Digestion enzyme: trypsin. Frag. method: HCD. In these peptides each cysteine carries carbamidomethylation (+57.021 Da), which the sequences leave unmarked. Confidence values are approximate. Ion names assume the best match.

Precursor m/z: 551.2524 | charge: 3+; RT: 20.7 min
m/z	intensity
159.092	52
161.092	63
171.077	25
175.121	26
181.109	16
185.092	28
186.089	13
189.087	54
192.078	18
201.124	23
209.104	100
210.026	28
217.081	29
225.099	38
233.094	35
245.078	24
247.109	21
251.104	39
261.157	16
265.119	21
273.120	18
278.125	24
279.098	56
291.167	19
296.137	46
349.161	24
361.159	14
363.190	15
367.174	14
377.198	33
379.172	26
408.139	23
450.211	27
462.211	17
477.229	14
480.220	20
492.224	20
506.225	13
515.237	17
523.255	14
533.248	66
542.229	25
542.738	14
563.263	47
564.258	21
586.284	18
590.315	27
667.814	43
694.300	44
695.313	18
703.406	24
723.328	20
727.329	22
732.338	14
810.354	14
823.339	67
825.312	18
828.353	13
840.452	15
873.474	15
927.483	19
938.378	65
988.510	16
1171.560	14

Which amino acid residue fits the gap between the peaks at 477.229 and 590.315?
It works out to 113.086, which fits leucine or isoleucine (L/I) (residue mass 113.084).

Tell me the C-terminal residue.
Lysine (K)

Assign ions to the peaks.
363.190: y3 +SEK, 477.229: y4 +N, 590.315: y5 +L, 703.406: y6 +L, 840.452: y7 +H, 927.483: y8 +S, 1171.560: y10 +DE, 586.284: y10^2, 667.814: y11^2 +Y, 732.338: y12^2 +E, 189.087: b2 +TS, 723.328: y12-H2O^2, 171.077: b2-H2O, 161.092: a2

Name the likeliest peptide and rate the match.
TSEYDESHLLNSEK
Confidence: confident
Probable co-eluting peptide: YDEMADAMR (2+), giving 175.121: y1, 279.098: b2, 377.198: y3, 408.139: b3, 492.224: y4, 563.263: y5, 694.300: y6, 823.339: y7, 938.378: y8